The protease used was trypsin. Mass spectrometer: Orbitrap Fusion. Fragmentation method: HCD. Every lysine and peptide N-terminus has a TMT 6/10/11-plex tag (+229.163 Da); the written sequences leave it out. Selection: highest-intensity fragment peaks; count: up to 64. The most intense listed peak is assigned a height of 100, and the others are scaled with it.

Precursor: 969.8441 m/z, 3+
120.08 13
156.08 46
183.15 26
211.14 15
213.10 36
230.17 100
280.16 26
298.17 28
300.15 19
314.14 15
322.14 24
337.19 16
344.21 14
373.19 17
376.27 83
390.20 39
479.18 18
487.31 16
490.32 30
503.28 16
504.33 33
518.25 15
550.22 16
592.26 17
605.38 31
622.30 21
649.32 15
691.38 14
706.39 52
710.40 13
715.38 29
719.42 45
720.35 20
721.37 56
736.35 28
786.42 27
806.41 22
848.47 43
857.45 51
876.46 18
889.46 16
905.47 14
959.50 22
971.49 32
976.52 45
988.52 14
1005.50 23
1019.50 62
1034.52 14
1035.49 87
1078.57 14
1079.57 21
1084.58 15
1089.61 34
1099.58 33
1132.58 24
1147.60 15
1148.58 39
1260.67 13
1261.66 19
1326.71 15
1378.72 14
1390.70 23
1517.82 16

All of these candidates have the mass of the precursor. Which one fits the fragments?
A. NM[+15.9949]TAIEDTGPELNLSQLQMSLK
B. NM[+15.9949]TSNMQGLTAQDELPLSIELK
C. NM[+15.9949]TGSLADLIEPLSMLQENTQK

C (NM[+15.9949]TGSLADLIEPLSMLQENTQK). Count of matched b and y ions: 3 for A, 2 for B and 15 for C.

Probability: 99%
Identified fragments: 230.17 (tag ion), 1035.49 (b8), 376.27 (y1), 976.52 (y6), 719.42 (y4), 848.47 (y5), 1148.58 (b9), 1089.61 (y7), 504.33 (y2), 971.49 (b8-64), 605.38 (y3), 298.17 (int(PLS)), 736.35 (b5), 280.16 (int(PLS-18)), 1390.70 (b11), 959.50 (y6-17), 1261.66 (b10), 300.15 (int(LAD)), 487.31 (y2-17), 1517.82 (y11), 1084.58 (b9-64), 1326.71 (b11-64), 649.32 (b4), 344.21 (b1)